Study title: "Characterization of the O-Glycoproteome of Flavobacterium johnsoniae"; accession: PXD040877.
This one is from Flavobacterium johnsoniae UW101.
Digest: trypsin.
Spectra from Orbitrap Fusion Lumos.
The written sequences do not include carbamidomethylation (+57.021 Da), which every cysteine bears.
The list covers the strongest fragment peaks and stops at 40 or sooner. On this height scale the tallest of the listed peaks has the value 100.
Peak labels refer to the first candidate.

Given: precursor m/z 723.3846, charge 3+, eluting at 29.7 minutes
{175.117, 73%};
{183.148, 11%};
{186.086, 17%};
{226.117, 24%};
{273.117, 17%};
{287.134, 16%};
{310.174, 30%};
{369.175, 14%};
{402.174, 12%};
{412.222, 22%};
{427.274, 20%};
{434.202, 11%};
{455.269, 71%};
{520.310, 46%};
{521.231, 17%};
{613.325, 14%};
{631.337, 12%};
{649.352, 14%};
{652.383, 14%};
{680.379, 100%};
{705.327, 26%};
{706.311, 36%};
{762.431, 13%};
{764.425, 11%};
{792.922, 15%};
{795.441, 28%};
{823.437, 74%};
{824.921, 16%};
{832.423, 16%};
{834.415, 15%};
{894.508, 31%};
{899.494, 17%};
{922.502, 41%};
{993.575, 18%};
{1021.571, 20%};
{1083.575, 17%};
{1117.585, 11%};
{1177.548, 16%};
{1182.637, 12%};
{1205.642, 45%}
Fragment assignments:
310.17	y2
520.31	y4
649.35	y5
762.43	y6
899.49	y7
455.27	b4
680.38	b6
823.44	b7
412.22	b7^2
922.50	b8
1021.57	b9
824.92	b14^2
631.34	y5-H2O
1083.58	y9-CH4SO
1182.64	y10-CH4SO
427.27	a4
652.38	a6
795.44	a7
894.51	a8
993.58	a9
226.12	PQ internal
369.18	PQE(me) internal
Candidate sequences:
  RQAVPQE(me)VVTM(ox)HIEPLYK, probability 90%
Monoisotopic mass: 2167.1460 Da; Precursor error: -6.4 ppm; Share of listed intensity explained: 63%; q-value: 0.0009; Protein match: PAS/PAC sensor protein (Fjoh_2525, A5FGW8); Position in protein: 122-139; Observed mass: 2167.132 Da